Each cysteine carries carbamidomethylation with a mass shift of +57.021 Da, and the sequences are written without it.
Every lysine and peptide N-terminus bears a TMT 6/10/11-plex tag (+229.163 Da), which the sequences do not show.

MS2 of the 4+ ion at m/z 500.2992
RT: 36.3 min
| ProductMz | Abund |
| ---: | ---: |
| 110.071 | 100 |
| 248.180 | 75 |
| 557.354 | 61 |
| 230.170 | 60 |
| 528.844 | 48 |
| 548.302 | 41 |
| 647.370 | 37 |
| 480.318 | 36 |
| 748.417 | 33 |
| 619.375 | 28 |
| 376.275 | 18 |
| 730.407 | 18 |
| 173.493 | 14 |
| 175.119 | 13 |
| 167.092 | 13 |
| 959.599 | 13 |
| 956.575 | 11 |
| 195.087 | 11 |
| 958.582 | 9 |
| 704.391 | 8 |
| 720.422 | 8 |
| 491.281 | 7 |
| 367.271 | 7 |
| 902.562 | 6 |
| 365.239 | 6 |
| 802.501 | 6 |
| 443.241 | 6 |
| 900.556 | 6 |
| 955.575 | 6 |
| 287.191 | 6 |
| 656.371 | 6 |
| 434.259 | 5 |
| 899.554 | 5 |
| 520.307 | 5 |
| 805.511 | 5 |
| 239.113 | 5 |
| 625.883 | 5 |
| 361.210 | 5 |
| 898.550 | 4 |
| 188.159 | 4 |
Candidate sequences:
- GFGGVTHGPPEKK (99%)
Molecular formula: C83[13C]12H151N20[15N]3O23; Explained intensity: 73%; Bonds covered: 11 of 12; Species: Sus scrofa; Observed mass: 1997.168 Da; Residues whose order the peaks leave open: P10-E11
Peak labels: y1 +K 376.275, y2++ +K 367.271, y4++ +PE 480.318, y5++ +P 528.844, y6++ +G 557.354, y7++ +H 625.883, b1 +G 287.191, b2 +F 434.259, b3 +G 491.281, b4 +G 548.302, b5 +V 647.370, b6 +T 748.417, b7++ +H 443.241, b6-H2O 730.407, a4 520.307, a5 619.375, a6 720.422, int HG-CO 167.092, int HG 195.087, int TH 239.113, immonium H 110.071, cleaved tag 230.170

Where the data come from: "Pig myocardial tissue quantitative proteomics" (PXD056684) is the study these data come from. The sample was sourced from Sus scrofa domesticus. Sample conditions: strain: Large White; material: myocardial tissue. The digesting enzyme was trypsin. MS instrument: Orbitrap Fusion | fragmentation: HCD.